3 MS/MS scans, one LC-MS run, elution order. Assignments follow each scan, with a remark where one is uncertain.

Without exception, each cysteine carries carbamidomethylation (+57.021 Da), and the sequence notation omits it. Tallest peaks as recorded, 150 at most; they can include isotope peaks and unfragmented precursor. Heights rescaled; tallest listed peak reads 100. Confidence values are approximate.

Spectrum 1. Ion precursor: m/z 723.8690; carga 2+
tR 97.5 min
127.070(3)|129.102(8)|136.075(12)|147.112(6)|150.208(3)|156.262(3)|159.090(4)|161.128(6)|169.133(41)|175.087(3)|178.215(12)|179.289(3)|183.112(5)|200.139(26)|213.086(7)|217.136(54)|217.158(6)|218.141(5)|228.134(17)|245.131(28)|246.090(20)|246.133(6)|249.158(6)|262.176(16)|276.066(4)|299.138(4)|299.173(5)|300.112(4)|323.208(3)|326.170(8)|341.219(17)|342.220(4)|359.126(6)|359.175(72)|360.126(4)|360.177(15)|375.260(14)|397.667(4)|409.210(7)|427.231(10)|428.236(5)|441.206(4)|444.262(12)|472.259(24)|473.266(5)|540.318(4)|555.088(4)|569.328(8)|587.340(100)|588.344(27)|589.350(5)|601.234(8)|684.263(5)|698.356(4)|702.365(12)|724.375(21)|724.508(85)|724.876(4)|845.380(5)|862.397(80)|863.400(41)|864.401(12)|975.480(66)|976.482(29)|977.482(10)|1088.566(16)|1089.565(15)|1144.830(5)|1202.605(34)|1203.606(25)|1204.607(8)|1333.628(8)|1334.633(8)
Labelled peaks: none
Proposed peptide: no reliable match

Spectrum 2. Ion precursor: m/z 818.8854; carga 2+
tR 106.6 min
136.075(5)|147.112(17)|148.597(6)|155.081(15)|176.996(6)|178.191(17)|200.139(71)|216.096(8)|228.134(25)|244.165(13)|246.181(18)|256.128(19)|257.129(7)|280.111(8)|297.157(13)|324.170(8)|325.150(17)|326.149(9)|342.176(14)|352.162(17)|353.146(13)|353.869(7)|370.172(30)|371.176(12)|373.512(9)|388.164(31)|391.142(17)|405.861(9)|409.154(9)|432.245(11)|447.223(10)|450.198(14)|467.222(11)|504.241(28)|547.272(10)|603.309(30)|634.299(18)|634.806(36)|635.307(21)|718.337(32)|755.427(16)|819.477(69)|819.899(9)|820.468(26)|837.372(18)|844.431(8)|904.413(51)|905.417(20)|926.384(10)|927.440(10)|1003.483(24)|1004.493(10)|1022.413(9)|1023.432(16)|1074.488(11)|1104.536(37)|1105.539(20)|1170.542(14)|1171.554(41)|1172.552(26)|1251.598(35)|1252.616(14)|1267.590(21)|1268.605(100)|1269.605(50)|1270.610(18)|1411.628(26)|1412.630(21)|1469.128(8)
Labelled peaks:
mz,ion
147.112,y1
155.081,b2
228.134,a3
246.181,y2
256.128,b3
257.129,b3 isotope
342.176,a4
352.162,b4-H2O
353.146,b4-NH3
370.172,b4
371.176,b4 isotope
432.245,y4
450.198,b5-NH3
467.222,b5
547.272,y5
634.299,y11(2+)
1170.542,y10
1267.590,y11
Proposed peptide: PGTNPPFMTFDGEVK
Estimated probability: 99%
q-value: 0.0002

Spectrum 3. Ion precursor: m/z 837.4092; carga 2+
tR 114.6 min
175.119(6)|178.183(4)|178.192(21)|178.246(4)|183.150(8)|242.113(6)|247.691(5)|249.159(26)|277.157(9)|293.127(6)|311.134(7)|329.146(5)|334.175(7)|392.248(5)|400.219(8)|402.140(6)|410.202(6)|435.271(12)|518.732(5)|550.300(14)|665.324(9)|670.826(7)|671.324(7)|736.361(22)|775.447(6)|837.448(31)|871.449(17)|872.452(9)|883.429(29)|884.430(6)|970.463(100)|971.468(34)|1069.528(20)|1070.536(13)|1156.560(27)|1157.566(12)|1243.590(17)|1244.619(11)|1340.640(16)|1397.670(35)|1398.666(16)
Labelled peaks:
mz,ion
175.119,y1
242.113,int. GPS
249.159,a2
277.157,b2
329.146,int. GPSS
334.175,b3
550.300,y4
665.324,y5
670.826,y12(2+)
671.324,y12(2+) isotope
736.361,y6
883.429,y7
884.430,y7 isotope
970.463,y8
971.468,y8 isotope
1069.528,y9
1070.536,y9 isotope
1156.560,y10
1157.566,y10 isotope
1243.590,y11
1340.640,y12
1397.670,y13
1398.666,y13 isotope
Proposed peptide: LYGPSSVSFADD[Methyl]FVR
Estimated probability: 45%
Alternatives: LYGPSSVSFADDFVR[Methyl] [20%]; another sequence or form [35%]
Positional isomers that this scan does not fully resolve.

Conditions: Origin (species): Homo sapiens. Conditions of this sample: material: retinal pigment epithelium, organelle-enriched fraction; clinical group: early AMD (Minnesota Grading System stage 2). Protein digestion was performed with trypsin. Instrument = Orbitrap Fusion Lumos.